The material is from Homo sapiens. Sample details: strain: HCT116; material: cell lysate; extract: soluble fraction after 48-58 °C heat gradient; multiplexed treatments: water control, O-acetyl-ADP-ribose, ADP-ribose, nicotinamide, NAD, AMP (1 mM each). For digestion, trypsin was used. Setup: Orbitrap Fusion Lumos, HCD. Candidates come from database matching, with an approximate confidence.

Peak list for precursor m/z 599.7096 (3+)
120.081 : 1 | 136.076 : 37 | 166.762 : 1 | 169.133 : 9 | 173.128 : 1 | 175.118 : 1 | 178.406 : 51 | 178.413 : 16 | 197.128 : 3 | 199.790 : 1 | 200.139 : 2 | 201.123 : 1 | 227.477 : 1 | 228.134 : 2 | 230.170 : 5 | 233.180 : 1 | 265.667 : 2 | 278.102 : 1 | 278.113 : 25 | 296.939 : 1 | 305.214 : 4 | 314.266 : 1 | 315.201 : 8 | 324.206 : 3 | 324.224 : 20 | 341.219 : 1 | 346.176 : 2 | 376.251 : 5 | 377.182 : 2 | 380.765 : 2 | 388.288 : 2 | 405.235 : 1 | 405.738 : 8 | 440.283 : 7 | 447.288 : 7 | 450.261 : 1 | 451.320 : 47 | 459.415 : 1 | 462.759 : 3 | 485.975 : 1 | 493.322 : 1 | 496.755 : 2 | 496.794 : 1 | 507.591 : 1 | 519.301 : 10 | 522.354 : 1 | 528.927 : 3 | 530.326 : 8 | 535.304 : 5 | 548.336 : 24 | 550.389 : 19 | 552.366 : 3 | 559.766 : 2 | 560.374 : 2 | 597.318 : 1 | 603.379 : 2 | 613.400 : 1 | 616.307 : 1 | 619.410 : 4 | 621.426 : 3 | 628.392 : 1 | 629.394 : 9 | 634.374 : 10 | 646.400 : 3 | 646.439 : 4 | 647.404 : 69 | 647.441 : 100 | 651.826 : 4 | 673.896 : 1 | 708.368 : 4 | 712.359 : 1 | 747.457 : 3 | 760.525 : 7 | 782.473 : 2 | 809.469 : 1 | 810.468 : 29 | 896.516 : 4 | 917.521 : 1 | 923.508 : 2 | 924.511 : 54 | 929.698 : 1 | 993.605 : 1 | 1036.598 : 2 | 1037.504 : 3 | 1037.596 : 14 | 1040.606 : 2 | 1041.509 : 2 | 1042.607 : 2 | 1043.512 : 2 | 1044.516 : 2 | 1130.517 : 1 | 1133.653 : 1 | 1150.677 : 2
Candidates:
#1 [TMTpro]-AATVYNLLPVK[TMTpro] (prob. 99%)
Bond coverage: 10 of 10
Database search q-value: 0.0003
Protein: Alpha-2-macroglobulin (A2M, Q7SIH1)
Residues: 615-625
Measured neutral mass: 1796.107 Da
Peak assignments: y3 at 647.441, b4 at 647.404, b6 at 924.511, y1 at 451.320, imm. Y at 136.076, b5 at 810.468, YN internal at 278.113, b3 at 548.336, y3++ at 324.224, y2 at 550.389, b7 at 1037.596, PV-CO internal at 169.133, b4-H2O at 629.394, b3-H2O at 530.326, b2 at 447.288, y4 at 760.525, b1 at 376.251, a6 at 896.516, a4 at 619.410, tag ion at 305.214, PV internal at 197.128, b8 at 1150.677, y4++ at 380.765, VYN internal at 377.182, NL-CO internal at 200.139, a5 at 782.473, NL internal at 228.134, b8-NH3 at 1133.653, TV internal at 201.123, TV-CO internal at 173.128, NLL internal at 341.219